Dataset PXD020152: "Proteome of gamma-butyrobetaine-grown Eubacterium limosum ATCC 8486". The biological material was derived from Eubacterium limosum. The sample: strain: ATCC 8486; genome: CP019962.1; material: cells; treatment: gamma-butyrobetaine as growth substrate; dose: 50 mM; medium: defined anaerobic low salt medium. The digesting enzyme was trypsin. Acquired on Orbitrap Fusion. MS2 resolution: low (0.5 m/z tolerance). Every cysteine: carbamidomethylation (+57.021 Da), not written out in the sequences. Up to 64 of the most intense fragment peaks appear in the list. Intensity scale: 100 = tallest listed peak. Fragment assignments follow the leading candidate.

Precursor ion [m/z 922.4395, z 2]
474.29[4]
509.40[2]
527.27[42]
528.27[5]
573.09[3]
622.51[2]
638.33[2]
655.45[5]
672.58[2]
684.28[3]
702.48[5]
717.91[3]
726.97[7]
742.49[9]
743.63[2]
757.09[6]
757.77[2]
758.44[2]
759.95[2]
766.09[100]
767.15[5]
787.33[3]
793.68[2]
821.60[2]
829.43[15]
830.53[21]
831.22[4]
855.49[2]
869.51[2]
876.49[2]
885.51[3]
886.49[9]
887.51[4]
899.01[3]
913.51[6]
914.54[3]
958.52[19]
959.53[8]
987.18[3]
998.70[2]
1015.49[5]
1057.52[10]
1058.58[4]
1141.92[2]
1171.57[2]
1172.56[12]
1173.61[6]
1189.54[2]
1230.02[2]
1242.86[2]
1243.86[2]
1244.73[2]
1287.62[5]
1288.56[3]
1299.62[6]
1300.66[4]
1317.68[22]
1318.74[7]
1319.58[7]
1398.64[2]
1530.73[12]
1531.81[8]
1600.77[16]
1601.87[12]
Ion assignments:
527.27 y5
528.27 y5 13C
638.33 y6-NH3
742.49 y7
743.63 y7 13C
766.09 y14++
787.33 b7
829.43 y8
830.53 y15++
869.51 b8-NH3
886.49 b8
887.51 b8 13C
913.51 prec-H2O++
958.52 y9
959.53 y9 13C
1015.49 b9
1057.52 y10
1058.58 y10 13C
1171.57 b11-H2O
1172.56 y11
1173.61 y11 13C
1189.54 b11
1299.62 b12-H2O
1317.68 b12
1318.74 b12 13C
1319.58 y12
1530.73 y14
1531.81 y14 13C
1600.77 b15
1601.87 b15 13C
Leading candidate: LAEPNFDVESSQPGEPK - very high
Modifications: none
Intensity explained: 79%
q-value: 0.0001
Protein's organism: Eubacterium limosum